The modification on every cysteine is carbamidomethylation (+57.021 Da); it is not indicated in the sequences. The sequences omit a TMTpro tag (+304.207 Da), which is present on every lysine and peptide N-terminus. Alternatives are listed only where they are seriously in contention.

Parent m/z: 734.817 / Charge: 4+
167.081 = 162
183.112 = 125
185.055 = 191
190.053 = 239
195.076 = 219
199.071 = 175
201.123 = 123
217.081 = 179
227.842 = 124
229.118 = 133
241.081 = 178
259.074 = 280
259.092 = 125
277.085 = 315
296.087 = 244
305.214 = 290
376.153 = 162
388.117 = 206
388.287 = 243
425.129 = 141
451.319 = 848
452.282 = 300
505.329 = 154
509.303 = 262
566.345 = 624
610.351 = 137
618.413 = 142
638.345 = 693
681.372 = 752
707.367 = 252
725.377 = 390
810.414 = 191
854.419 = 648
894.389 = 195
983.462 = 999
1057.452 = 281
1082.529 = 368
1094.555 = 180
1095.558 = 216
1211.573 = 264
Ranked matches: {"FGESEEVEM[Oxidation]EVES[Phospho]DEEDDK": "99%"}
Modifications: oxidation on M9 and phosphorylation on S13
Theoretical neutral mass: 2935.2339 Da
Share of listed intensity explained: 76%
Bonds covered: 12 of 18
From protein: Splicing factor 3A subunit 1 (SF3A1, Q15459)
Residues: 317-335
Species: Homo sapiens
Interpreted peaks:
ion	m/z
int ES-H2O	199.071
int EV-CO	201.123
int ES	217.081
int EV	229.118
int EE-H2O	241.081
int EM[Oxidation]-H2O	259.074
int EE	259.092
int EM[Oxidation]	277.085
whole tag	305.214
int VEM[Oxidation]	376.153
y1	451.319
b1	452.282
b2	509.303
y2	566.345
a3	610.351
b3	638.345
y3	681.372
b4-H2O	707.367
b4	725.377
y4	810.414
b5	854.419
b6	983.462
y15-H3PO4++	1057.452
b7	1082.529
b8	1211.573

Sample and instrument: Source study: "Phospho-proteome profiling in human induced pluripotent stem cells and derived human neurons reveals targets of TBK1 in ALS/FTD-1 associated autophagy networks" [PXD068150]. Taxonomy: Homo sapiens. Sample details: method: TMTpro 18-plex, Orbitrap HCD MS2. The digest was prepared with trypsin. Fragmented by HCD.